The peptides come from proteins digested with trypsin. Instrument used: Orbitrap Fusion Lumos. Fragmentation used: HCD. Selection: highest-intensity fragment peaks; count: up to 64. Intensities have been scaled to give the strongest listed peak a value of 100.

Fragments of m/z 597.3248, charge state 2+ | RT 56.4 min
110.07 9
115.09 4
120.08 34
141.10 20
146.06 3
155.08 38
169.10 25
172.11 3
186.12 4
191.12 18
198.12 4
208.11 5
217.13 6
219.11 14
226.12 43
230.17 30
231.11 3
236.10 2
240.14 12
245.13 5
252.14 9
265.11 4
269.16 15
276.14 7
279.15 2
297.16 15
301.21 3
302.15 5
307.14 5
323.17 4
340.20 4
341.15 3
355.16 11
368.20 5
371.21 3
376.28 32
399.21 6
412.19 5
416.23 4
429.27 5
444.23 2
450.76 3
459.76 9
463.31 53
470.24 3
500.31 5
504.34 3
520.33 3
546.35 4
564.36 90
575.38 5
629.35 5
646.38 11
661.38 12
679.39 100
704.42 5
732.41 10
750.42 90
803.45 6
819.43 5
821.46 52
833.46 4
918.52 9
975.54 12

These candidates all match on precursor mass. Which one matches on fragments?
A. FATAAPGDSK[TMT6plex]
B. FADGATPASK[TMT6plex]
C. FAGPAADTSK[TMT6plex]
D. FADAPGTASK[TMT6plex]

C: FAGPAADTSK[TMT6plex]. Matched b and y ions per candidate: 6 for A, 4 for B, 12 for C and 4 for D.

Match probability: 99%
Fragment matches: 120.08 -> F immonium | 141.10 -> internal-PA-CO | 155.08 -> internal-GP | 169.10 -> internal-PA | 191.12 -> a2 | 219.11 -> b2 | 226.12 -> internal-AGP | 230.17 -> intact tag | 240.14 -> internal-PAA | 276.14 -> b3 | 297.16 -> internal-AGPA | 355.16 -> internal-PAAD | 376.28 -> y1 | 416.23 -> a5 | 444.23 -> b5 | 450.76 -> y7-H2O^2 | 459.76 -> y7^2 | 463.31 -> y2 | 546.35 -> y3-H2O | 564.36 -> y3 | 661.38 -> y4-H2O | 679.39 -> y4 | 732.41 -> y5-H2O | 750.42 -> y5 | 803.45 -> y6-H2O | 821.46 -> y6 | 918.52 -> y7 | 975.54 -> y8